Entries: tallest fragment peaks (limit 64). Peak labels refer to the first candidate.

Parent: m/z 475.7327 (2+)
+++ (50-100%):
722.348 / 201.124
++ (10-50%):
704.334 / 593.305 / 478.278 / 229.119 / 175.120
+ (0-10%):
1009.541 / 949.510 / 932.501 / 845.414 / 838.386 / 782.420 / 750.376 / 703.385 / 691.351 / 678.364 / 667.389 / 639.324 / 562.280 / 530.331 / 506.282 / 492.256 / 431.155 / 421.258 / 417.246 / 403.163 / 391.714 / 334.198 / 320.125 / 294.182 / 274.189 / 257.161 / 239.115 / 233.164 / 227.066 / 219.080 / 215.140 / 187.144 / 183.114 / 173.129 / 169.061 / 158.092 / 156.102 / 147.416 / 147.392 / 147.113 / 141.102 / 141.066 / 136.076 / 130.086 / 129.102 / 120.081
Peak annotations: y1 (175.120); y2 (274.189); y3 (421.258); y4 (478.278); y5 (593.305); y6 (722.348); b2 (229.119); y1-NH3 (158.092); y2-NH3 (257.161); y6-H2O (704.334); a2 (201.124); internal-DGF (320.125); Imm-F (120.081)
Best match: DLEDGFVR (very strong, 99%)
PTMs: none
Matched intensity: 79%
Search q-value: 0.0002

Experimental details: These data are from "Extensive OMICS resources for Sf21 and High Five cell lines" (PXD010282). The study covers Spodoptera frugiperda and Trichoplusia ni. The sample: strain: High Five; material: cells; extract: tryptic peptides, high pH reversed-phase prefractionated; method: MaxQuant Andromeda peak list, HCD FTMS. The proteins were cleaved with trypsin. These are deconvoluted peaks, so an ion of higher charge, the precursor included, can appear at its 1+ m/z.